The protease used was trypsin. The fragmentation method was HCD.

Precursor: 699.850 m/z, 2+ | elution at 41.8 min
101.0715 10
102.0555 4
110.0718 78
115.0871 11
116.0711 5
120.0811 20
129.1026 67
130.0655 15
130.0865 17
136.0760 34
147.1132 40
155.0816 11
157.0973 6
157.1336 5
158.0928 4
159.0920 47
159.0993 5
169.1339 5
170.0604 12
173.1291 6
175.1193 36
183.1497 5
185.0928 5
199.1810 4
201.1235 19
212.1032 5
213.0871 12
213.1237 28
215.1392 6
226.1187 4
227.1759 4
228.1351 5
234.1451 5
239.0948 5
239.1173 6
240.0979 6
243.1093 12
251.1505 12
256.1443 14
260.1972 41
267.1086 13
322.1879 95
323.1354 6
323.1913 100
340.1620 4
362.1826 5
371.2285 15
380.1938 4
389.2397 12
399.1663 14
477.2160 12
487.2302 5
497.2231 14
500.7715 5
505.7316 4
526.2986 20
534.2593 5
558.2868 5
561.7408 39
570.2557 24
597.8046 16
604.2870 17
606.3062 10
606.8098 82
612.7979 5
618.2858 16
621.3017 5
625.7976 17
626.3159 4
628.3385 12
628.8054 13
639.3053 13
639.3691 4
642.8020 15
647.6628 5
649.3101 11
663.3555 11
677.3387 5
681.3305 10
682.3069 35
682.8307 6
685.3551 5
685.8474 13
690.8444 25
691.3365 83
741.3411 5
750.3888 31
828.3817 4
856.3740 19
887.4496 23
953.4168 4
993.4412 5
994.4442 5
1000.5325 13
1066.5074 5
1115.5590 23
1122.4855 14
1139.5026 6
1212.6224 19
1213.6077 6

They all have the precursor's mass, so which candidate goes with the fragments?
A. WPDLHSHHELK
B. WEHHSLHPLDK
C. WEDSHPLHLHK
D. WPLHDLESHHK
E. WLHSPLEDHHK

A fits best. For the b and y ions, the match counts are 18 for A, 3 for B, 3 for C, 7 for D and 3 for E.

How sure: almost certain, 99%
Assigned peaks:
- imm E, 102.0555
- imm H, 110.0718
- y1-H2O, 129.1026
- y1-NH3, 130.0865
- y1, 147.1132
- imm W, 159.0920
- internal PD-CO, 185.0928
- internal PD, 213.0871
- internal LH, 251.1505
- a2, 256.1443
- y2, 260.1972
- internal HE, 267.1086
- internal HEL-H2O, 362.1826
- y3-H2O, 371.2285
- internal HEL, 380.1938
- y3, 389.2397
- b3, 399.1663
- y8++, 500.7715
- b8++, 505.7316
- y4, 526.2986
- y9++, 558.2868
- b9++, 570.2557
- y10-H2O++, 597.8046
- y10++, 606.8098
- b5, 649.3101
- y5, 663.3555
- prec-H2O++, 690.8444
- prec-NH3++, 691.3365
- y6, 750.3888
- y7, 887.4496
- y8, 1000.5325
- y9, 1115.5590
- b9, 1139.5026
- y10, 1212.6224